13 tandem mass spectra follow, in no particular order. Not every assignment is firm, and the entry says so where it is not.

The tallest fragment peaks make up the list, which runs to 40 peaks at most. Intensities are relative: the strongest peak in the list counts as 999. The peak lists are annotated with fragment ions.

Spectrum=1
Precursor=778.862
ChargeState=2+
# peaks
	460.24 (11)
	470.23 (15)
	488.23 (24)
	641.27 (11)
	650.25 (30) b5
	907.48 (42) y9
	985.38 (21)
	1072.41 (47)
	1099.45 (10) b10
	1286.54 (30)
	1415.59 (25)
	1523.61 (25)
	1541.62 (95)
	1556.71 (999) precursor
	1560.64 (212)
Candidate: SC(cam)SK(lac)DPSGAHPSVR
Certainty: 30%
Alternatives: nothing close

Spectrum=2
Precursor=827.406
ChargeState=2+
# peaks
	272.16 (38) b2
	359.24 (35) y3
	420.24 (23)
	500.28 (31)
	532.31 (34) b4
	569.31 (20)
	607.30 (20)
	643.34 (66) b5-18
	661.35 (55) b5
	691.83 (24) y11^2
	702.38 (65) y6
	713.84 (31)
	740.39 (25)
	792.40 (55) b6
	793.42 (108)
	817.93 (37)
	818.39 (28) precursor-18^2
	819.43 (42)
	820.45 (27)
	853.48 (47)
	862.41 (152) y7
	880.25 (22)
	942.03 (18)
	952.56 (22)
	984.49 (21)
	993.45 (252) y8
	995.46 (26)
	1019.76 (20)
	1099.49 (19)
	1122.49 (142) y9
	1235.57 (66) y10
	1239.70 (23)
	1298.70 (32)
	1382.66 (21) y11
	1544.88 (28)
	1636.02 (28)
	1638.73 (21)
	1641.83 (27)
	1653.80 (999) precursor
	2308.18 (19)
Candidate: GK(hib)FLEMC(cam)DDLLAR
Certainty: 90%
Alternatives: nothing close

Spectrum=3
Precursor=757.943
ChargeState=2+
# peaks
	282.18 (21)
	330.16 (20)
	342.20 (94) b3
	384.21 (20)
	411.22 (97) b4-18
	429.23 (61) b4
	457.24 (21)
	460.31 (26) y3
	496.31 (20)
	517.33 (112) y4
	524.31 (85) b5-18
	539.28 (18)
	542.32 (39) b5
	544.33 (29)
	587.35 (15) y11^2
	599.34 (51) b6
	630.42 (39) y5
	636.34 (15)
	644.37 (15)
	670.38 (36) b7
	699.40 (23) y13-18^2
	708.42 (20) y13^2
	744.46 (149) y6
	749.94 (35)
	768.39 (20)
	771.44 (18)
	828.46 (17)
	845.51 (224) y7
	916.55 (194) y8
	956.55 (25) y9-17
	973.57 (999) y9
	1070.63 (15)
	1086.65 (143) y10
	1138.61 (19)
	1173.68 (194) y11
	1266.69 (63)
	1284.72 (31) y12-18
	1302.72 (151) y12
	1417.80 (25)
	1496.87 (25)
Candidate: VIESLGATNLGK(hib)VK
Certainty: 90%
Alternatives: nothing close

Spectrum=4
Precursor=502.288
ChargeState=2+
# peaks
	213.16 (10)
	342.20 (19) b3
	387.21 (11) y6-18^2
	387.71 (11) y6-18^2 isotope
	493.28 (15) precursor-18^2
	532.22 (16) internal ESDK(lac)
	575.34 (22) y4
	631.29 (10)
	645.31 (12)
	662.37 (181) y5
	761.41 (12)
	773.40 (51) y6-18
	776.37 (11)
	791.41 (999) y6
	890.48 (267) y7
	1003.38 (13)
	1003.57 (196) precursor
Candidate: IVESDK(lac)LK
Certainty: 80%
Alternatives: IVESDKLK(lac) - 5%

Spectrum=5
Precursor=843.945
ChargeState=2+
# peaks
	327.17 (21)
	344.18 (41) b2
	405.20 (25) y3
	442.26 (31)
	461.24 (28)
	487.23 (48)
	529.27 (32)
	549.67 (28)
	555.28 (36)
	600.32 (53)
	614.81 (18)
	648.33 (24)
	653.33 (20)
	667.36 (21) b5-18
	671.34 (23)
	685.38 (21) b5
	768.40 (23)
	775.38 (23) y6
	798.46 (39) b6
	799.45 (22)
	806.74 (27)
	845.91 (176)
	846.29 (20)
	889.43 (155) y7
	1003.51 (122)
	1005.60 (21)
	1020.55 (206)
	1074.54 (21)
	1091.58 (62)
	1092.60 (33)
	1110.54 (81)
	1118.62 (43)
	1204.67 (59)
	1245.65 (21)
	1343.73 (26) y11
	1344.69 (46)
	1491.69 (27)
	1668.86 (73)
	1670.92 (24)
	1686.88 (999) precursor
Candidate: EK(hib)VELLNQLEEEK
Certainty: 40%
Alternatives: nothing close

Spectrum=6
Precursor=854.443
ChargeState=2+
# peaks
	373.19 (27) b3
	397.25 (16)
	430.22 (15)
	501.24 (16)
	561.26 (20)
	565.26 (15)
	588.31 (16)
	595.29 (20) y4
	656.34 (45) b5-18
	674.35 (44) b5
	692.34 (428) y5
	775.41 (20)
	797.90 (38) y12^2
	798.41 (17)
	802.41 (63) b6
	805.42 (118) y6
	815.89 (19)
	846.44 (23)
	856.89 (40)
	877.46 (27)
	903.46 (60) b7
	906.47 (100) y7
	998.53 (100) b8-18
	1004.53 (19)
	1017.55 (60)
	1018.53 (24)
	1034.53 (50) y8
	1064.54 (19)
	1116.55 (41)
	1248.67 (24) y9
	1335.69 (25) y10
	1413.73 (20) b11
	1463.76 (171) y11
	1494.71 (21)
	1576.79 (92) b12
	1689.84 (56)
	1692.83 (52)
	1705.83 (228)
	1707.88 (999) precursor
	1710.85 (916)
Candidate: LMQSK(hib)QTIPHYYL
Certainty: 90%
Alternatives: nothing close

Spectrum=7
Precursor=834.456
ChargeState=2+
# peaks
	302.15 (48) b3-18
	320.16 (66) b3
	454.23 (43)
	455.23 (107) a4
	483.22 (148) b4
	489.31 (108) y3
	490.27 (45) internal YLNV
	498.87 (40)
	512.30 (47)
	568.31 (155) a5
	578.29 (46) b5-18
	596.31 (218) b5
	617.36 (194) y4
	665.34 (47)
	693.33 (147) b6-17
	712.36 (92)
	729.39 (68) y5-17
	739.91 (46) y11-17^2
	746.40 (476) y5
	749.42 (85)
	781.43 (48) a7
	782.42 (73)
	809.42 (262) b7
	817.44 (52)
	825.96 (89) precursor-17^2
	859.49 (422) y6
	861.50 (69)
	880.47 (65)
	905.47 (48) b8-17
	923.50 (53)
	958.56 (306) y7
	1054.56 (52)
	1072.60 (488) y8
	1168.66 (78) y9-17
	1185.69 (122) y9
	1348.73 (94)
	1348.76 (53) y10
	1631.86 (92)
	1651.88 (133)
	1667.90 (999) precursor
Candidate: ATFYLNVLEQK(hib)QK
Certainty: 90%
Alternatives: nothing close

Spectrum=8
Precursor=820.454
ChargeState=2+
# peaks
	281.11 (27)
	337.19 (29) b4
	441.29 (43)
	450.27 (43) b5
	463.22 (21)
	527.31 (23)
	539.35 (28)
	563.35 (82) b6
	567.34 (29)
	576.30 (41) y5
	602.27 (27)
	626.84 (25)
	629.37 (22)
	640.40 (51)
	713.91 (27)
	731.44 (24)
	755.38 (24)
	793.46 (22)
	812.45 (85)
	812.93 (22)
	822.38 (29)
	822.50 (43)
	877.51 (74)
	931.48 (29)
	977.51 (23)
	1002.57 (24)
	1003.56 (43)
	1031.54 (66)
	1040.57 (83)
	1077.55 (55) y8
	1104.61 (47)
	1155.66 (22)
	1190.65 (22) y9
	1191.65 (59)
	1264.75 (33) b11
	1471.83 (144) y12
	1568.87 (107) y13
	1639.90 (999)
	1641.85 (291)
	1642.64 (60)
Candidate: APPAILTWK(hib)TVNDK
Certainty: 80%
Alternatives: nothing close

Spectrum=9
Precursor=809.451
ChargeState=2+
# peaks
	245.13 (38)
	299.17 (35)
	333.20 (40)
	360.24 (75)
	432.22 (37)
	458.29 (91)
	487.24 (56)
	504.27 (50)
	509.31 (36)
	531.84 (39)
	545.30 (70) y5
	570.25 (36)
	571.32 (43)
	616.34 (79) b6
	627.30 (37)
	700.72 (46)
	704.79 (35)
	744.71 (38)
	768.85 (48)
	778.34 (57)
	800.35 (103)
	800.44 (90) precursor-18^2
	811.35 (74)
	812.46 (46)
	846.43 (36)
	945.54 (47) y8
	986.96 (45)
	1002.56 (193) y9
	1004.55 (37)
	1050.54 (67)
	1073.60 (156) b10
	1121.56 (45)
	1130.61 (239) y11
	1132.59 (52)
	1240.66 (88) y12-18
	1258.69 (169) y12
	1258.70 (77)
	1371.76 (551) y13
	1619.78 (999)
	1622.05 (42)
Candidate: FVIQGAGSK(hib)VDAAIR
Certainty: 40%
Alternatives: nothing close

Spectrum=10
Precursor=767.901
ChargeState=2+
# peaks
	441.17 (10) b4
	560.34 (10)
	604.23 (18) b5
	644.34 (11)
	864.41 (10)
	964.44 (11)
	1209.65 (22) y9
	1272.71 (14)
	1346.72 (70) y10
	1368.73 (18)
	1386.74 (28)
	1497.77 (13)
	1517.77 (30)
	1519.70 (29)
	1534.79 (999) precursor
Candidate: STHDYWK(hib)ALVTK
Certainty: 25%
Alternatives: STHDYWKALVTK(hib) - 10%

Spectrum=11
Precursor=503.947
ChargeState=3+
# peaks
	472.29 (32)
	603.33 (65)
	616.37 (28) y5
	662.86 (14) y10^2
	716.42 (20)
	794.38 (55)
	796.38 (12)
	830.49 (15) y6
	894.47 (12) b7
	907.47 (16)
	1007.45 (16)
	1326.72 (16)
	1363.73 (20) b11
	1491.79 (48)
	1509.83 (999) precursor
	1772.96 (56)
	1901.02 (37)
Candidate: GKEHEVK(hib)NLLEK
Certainty: 40%
Alternatives: nothing close

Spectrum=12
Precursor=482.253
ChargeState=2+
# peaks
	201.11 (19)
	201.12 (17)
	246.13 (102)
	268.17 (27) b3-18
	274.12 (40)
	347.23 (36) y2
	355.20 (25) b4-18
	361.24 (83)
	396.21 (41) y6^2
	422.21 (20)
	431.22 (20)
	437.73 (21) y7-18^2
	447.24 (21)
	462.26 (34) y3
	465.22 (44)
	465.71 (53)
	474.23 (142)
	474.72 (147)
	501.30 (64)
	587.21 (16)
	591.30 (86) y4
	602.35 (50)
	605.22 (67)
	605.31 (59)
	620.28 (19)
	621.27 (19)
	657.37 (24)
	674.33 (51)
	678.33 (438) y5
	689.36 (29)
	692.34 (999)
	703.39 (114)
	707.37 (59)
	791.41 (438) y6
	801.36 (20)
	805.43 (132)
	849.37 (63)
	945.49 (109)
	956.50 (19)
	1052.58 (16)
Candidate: ATLSEDK(lac)K
Certainty: 55%
Alternatives: ATLSEDKK(lac) - 20%

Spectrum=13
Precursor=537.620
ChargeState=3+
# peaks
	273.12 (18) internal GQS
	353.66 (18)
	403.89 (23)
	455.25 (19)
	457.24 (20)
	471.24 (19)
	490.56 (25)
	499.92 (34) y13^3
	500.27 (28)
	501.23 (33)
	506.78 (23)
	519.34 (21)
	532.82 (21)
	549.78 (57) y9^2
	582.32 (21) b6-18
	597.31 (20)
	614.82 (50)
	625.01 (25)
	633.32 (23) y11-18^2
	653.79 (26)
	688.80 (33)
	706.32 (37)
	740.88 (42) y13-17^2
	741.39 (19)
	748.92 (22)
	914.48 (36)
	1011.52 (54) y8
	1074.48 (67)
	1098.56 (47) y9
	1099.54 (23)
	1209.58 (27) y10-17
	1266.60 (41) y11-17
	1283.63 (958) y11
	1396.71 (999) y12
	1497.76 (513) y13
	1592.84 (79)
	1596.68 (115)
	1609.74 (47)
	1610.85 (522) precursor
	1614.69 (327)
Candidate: ITIGQSPTEK(hib)GHTR
Certainty: 35%
Alternatives: nothing close

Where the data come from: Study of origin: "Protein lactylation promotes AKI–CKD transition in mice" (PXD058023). Derived from Mus musculus. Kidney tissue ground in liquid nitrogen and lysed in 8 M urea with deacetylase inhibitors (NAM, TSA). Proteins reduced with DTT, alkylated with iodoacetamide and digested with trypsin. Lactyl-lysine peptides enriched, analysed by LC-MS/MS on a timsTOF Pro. Digestion of the proteins employed trypsin. MS/MS acquired on timsTOF Pro. Fragments with a clear isotope pattern were recalculated as singly charged ions.